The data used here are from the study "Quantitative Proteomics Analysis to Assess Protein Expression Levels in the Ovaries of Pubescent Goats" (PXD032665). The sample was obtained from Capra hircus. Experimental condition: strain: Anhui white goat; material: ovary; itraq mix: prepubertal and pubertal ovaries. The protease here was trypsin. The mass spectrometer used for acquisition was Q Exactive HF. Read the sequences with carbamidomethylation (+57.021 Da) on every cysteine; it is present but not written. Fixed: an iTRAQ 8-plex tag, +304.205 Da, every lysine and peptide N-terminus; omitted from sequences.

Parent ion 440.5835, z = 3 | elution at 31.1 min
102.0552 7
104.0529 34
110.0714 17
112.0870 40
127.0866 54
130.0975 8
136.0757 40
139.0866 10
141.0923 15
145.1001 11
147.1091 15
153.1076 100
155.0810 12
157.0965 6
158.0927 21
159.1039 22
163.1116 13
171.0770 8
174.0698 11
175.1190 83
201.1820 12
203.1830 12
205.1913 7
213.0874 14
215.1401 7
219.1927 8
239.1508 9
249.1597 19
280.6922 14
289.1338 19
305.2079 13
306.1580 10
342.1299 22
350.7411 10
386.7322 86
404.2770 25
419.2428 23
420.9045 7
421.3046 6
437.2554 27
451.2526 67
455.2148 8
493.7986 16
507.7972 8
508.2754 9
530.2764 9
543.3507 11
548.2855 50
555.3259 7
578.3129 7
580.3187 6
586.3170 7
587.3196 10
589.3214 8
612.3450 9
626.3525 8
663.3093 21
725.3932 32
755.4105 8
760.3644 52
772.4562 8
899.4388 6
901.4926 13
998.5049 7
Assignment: VRPDEIMR
Estimated confidence: 99%
Theoretical neutral mass: 1318.7334 Da
Explained intensity: 51%
From protein: HMG box domain-containing protein (A0A8C2RSK0)
Protein positions: 217-224
Species: Capra hircus
Stretches of unproven order: none
Fragment annotation: 175.1190 -> y_1 +R; 306.1580 -> y_2 +M; 419.2428 -> y_3 +I; 548.2855 -> y_4 +E; 663.3093 -> y_5 +D; 760.3644 -> y_6 +P; 404.2770 -> b_1 +V; 280.6922 -> b_2²⁺ +R; 772.4562 -> b_4 +PD; 386.7322 -> b_4²⁺; 901.4926 -> b_5 +E; 451.2526 -> b_5²⁺; 507.7972 -> b_6²⁺ +I; 158.0927 -> y_1-NH3; 289.1338 -> y_2-NH3; 530.2764 -> y_4-H2O; 899.4388 -> y_7-NH3; 543.3507 -> b_2-NH3; 213.0874 -> int(PD); 342.1299 -> int(PDE); 102.0552 -> imm(E); 104.0529 -> imm(M); 112.0870 -> imm(R-NH3)